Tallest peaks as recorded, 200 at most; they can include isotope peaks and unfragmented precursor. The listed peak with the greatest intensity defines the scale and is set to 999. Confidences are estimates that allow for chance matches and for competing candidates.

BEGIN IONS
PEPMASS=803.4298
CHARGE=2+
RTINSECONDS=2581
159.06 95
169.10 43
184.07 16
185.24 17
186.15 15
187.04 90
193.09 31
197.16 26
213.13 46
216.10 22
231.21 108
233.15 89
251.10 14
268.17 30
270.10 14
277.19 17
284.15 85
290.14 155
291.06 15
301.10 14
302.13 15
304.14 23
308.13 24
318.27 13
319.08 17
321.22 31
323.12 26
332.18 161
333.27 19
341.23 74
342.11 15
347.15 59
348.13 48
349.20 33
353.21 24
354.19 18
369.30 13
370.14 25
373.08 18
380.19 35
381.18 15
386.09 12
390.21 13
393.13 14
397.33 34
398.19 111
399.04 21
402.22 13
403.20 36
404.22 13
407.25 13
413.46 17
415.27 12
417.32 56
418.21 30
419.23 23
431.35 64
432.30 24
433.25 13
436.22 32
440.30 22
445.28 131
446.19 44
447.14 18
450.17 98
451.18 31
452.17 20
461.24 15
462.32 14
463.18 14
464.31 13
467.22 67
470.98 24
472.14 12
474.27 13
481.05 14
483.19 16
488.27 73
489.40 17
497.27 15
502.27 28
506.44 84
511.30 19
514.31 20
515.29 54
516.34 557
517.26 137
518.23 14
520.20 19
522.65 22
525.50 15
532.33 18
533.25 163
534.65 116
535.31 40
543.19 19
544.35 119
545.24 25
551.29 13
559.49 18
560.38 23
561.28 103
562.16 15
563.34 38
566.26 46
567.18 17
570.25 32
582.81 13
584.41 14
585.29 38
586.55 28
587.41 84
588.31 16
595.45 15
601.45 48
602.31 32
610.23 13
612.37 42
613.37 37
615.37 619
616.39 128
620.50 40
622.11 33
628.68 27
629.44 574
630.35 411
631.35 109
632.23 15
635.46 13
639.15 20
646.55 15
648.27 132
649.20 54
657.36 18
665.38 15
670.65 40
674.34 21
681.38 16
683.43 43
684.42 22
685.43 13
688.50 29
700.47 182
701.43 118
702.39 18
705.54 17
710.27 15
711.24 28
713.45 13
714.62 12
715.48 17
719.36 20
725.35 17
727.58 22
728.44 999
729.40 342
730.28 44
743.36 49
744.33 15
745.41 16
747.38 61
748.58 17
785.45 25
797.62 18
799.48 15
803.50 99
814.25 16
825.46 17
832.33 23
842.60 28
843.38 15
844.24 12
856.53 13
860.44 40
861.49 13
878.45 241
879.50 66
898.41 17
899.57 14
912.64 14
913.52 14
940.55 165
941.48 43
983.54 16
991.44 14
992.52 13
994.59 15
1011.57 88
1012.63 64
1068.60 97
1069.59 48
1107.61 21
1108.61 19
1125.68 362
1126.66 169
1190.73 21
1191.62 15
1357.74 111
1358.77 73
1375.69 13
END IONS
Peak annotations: 231.21 is y2, 878.45 is y9, 197.16 is b2, 268.17 is b3, 431.35 is b4, 544.35 is b5, 615.37 is b6, 728.44 is b7, 940.55 is b9, 1011.57 is b10, 1068.60 is b11, 1125.68 is b12, 648.27 is y7-H2O, 860.44 is y9-H2O, 1107.61 is b12-H2O, 1357.74 is b14-H2O, 169.10 is a2, 403.20 is a4, 516.34 is a5, 587.41 is a6, 700.47 is a7, 432.30 is b4 13C, 545.24 is b5 13C, 616.39 is b6 13C, 649.20 is y7-H2O 13C, 729.40 is b7 13C, 861.49 is y9-H2O 13C, 879.50 is y9 13C, 941.48 is b9 13C, 1012.63 is b10 13C, 1069.59 is b11 13C, 1126.66 is b12 13C, 1358.77 is b14-H2O 13C
Peptide call: VPAYLAIPDAGGYSVL
How sure: 0.99
Molecular formula: C76H116N16O22 | Calculated mass: 1604.8450 Da | Precursor mass error: +0.0 ppm | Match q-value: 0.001 | Residues the ladder does not order: V1-P2, P8-D9, Y13-S14, V15-L16

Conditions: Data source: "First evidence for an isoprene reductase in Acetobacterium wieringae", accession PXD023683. Conditions of this sample: organism: enrichment culture (Acetobacterium wieringae and Comamonas sp.); material: cells; medium: H2/bicarbonate minimal medium; treatment: no isoprene; time: 10 days. enzyme=trypsin. Spectra were recorded on Orbitrap Fusion Lumos using HCD fragmentation. Low-resolution MS/MS; allow 0.5 m/z on fragment masses.